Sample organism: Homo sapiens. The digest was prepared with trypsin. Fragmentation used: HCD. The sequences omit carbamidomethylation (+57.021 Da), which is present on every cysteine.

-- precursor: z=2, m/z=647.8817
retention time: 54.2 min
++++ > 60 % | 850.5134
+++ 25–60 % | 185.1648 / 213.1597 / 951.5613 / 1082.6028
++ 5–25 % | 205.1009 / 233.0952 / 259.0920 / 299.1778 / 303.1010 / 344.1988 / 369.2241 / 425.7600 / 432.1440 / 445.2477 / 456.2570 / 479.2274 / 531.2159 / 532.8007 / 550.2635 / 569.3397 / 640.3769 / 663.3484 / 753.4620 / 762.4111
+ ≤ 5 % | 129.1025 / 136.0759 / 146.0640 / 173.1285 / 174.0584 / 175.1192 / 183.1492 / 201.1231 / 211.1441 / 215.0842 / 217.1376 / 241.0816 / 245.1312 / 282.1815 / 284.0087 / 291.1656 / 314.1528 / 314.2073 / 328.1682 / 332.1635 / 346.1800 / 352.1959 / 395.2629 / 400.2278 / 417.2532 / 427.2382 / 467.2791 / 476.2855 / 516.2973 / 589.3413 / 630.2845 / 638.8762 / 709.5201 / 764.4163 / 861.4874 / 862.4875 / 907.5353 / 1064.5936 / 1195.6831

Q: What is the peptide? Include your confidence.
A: {"VLMTPLALSPPR": "almost certain"}

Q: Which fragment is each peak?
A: 173.1285: int. LS-CO; 175.1192: y1; 183.1492: int. PL-CO; 185.1648: a2; 201.1231: int. LS; 205.1009: int. MT-CO; 211.1441: int. PL; 213.1597: b2; 215.0842: int. MT-H2O; 217.1376: int. LM-CO; 233.0952: int. MT; 245.1312: int. LM; 282.1815: int. PLA; 328.1682: int. LMT-H2O; 344.1988: b3; 346.1800: int. LMT; 352.1959: y3-NH3; 369.2241: y3; 395.2629: int. PLAL; 417.2532: a4; 425.7600: y8^2; 427.2382: b4-H2O; 445.2477: b4; 456.2570: y4; 467.2791: y9-H2O^2; 476.2855: y9^2; 532.8007: y10-H2O^2; 569.3397: y5; 589.3413: y11-H2O^2; 638.8762: precursor-H2O^2; 640.3769: y6; 753.4620: y7; 850.5134: y8; 951.5613: y9; 1064.5936: y10-H2O; 1082.6028: y10; 1195.6831: y11

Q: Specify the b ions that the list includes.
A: b2, b3 and b4.